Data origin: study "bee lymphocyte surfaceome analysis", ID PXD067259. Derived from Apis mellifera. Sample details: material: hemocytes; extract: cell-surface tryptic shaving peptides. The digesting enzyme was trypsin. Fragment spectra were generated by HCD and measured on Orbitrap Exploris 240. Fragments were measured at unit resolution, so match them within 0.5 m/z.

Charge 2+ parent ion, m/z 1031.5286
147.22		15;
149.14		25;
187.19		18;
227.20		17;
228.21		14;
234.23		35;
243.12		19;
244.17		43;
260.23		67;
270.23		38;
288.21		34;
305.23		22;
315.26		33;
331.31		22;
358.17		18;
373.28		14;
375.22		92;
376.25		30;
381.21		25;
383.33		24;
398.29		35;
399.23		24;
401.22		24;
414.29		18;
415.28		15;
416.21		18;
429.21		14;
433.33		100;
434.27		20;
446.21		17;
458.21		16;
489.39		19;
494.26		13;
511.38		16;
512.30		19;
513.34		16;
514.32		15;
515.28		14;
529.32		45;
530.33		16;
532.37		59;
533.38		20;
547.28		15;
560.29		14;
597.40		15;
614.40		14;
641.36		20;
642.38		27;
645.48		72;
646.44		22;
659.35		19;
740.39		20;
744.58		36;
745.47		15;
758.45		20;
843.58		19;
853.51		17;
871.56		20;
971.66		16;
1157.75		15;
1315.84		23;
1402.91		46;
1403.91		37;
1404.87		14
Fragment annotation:
147.22 → y1
234.23 → y2
305.23 → y3
433.33 → y5
532.37 → y6
645.48 → y7
744.58 → y8
843.58 → y9
971.66 → y10
1157.75 → y12
1315.84 → y14
1402.91 → y15
758.45 → y16^2+
260.23 → b2
375.22 → b3
446.21 → b4
547.28 → b5
288.21 → y3-NH3
416.21 → y5-NH3
243.12 → b2-NH3
358.17 → b3-NH3
429.21 → b4-NH3
529.32 → b5-H2O
642.38 → b6-H2O
434.27 → y5 M+1
533.38 → y6 M+1
646.44 → y7 M+1
745.47 → y8 M+1
1403.91 → y15 M+1
Best match: MQDATISGTGEQVVLVGAASK (firm)
Modifications: none | Mass error: +0.7 ppm | Bonds covered: 16 of 20 | Protein's organism: Apis mellifera | Measured neutral mass: 2061.043 Da | Residues the ladder does not order: M1-Q2, G8-T9, G10-E11, G17-A18